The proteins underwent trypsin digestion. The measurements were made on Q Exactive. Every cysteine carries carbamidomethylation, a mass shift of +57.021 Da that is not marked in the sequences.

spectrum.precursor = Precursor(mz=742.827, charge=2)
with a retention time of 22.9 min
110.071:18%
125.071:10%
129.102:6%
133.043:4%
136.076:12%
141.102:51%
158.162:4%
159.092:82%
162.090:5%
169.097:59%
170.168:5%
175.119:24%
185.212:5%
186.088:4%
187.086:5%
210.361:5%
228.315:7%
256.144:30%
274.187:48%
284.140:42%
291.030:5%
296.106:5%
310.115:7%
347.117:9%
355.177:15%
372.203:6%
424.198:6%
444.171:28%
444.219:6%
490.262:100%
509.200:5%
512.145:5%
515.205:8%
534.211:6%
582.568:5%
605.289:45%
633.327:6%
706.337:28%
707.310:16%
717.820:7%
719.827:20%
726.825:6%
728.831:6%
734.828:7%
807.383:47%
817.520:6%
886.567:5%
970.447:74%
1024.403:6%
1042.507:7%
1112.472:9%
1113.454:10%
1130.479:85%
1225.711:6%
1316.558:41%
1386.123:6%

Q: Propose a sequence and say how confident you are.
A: APWCYTTN[Deamidated]SEVR, 99%

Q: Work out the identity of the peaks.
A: 133.043 = imm(C(cam)), 136.076 = imm(Y), 141.102 = a2, 159.092 = imm(W), 169.097 = b2, 175.119 = y1, 256.144 = internal-PW-CO, 274.187 = y2, 284.140 = internal-PW, 347.117 = internal-WC, 355.177 = b3, 444.171 = internal-PWC, 490.262 = y4, 515.205 = b4, 605.289 = y5, 706.337 = y6, 707.310 = y11^2, 807.383 = y7, 970.447 = y8, 1112.472 = y9-H2O, 1113.454 = y9-NH3, 1130.479 = y9, 1316.558 = y10

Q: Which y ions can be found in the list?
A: y1, y2, y4, y5, y6, y7, y8, y9, y10 and y11.

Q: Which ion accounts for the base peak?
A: The identity of the m/z 490.262 peak is y4: the last 4 residues (SEVR), charge 1+.

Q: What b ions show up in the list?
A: b2, b3 and b4.

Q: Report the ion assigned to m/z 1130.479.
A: Ion y9 is the peak at m/z 1130.479: the last 9 residues (CYTTNSEVR), charge 1+.